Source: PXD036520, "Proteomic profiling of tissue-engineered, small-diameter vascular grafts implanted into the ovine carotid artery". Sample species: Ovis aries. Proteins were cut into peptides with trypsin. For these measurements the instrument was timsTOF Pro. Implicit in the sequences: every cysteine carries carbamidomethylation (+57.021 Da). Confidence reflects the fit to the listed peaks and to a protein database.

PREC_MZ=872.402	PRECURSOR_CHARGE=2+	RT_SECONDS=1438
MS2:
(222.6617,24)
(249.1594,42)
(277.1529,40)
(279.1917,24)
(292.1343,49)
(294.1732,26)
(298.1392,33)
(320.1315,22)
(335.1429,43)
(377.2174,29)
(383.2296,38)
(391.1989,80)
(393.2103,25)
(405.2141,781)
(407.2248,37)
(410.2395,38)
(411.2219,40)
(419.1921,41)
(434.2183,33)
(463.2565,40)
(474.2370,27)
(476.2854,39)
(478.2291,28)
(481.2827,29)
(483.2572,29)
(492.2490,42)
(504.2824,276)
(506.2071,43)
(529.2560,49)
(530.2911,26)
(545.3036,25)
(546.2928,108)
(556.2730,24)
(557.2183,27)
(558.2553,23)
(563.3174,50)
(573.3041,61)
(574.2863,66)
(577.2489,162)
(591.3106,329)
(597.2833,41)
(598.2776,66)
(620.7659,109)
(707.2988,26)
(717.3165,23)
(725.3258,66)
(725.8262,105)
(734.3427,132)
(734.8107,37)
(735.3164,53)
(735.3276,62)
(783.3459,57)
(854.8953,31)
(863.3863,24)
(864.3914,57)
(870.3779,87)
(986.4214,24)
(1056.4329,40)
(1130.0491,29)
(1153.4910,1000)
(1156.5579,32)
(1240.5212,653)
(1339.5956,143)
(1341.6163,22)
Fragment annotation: y2 at 335.1429, y3 at 434.2183, y4 at 597.2833, y6 at 783.3459, y7 at 870.3779, y9 at 1056.4329, y10 at 1153.4910, y10^2+ at 577.2489, y11 at 1240.5212, y11^2+ at 620.7659, y12 at 1339.5956, y13^2+ at 734.3427, b2 at 277.1529, b3 at 405.2141, b4 at 504.2824, b5 at 591.3106, y13-H2O^2+ at 725.3258, y13-NH3^2+ at 725.8262, b5-H2O at 573.3041, b5-NH3 at 574.2863, a2 at 249.1594, a3 at 377.2174, a4 at 476.2854, a5 at 563.3174, parent-H2O^2+ at 863.3863, YQV internal at 391.1989, YQVS internal at 478.2291, PADSGE internal at 557.2183
Match: LYQVSPADSGEYVCR
Confidence: 99%
Molecular formula: C75H114N20O26S
Calculated mass: 1742.7934 Da
Share of listed intensity explained: 77%
Neutral mass: 1742.789 Da
Order not shown by the fragments: L1-Y2, A7-D8, G10-E11, C14-R15